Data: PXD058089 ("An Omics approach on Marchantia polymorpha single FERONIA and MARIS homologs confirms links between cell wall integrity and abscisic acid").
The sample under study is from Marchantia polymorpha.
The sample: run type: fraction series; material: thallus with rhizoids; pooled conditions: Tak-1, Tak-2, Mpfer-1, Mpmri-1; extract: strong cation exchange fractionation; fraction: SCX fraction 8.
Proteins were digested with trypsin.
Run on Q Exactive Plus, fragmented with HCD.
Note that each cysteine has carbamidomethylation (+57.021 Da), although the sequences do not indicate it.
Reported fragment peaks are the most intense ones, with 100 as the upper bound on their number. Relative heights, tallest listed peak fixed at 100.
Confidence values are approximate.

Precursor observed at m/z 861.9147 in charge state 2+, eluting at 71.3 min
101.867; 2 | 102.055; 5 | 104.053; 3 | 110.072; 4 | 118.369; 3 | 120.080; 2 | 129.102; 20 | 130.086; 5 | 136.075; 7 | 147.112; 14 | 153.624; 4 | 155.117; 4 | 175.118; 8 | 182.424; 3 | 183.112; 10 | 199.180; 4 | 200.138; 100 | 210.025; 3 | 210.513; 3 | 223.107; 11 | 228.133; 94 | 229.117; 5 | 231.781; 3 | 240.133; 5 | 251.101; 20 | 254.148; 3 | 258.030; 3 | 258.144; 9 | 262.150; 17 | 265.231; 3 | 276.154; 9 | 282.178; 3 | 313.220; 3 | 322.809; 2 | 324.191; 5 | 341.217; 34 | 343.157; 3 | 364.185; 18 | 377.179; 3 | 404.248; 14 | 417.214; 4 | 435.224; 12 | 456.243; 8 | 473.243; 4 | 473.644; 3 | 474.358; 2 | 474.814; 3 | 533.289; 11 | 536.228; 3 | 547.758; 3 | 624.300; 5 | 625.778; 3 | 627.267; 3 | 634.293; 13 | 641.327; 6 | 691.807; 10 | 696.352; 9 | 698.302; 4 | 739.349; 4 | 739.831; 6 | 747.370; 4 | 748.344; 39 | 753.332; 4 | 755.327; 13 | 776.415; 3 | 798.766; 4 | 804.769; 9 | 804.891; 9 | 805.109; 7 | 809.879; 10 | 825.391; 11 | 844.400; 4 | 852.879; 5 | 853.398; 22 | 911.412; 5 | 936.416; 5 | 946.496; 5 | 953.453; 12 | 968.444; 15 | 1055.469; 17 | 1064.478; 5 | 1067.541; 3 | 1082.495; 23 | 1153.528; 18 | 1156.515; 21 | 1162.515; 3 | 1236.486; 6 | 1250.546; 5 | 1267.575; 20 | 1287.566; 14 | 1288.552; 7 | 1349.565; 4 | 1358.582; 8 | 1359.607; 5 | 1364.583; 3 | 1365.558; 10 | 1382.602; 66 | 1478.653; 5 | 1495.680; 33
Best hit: NLIDNAEQEYEKEK - 99%
Modified residues: none | Chemical formula: C73H115N19O29 | Cleavages seen: 13 of 13 | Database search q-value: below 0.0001 | Residues whose order the peaks leave open: none
Fragment annotation: 147.11 [y1 +K]; 276.15 [y2 +E]; 404.25 [y3 +K]; 533.29 [y4 +E]; 696.35 [y5 +Y]; 825.39 [y6 +E]; 953.45 [y7 +Q]; 1082.50 [y8 +E]; 1153.53 [y9 +A]; 1267.58 [y10 +N]; 634.29 [y10^2]; 1382.60 [y11 +D]; 691.81 [y11^2]; 1495.68 [y12 +I]; 748.34 [y12^2]; 804.89 [y13^2 +L]; 228.13 [b2 +NL]; 341.22 [b3 +I]; 456.24 [b4 +D]; 641.33 [b6 +NA]; 129.10 [y1-H2O]; 130.09 [y1-NH3]; 258.14 [y2-H2O]; 1064.48 [y8-H2O]; 1250.55 [y10-NH3]; 625.78 [y10-NH3^2]; 1364.58 [y11-H2O]; 1478.65 [y12-NH3]; 739.35 [y12-H2O^2]; 739.83 [y12-NH3^2]; 324.19 [b3-NH3]; 624.30 [b6-NH3]; 753.33 [b7-NH3]; 200.14 [a2]; 313.22 [a3]; 853.40 [precursor-NH3^2]; 229.12 [internal ID]; 343.16 [internal IDN]; 102.06 [immonium E]; 136.08 [immonium Y]
Likely interfering peptide: SYLAMTSGGVGAYSDSR (2+), giving 175.12 [y1]; 251.10 [b2]; 262.15 [y2]; 364.19 [b3]; 435.22 [b4]; 627.27 [y5]; 698.30 [y6]; 755.33 [y7]; 911.41 [y9]; 968.44 [y10]; 1055.47 [y11]; 1156.52 [y12]; 1287.57 [y13]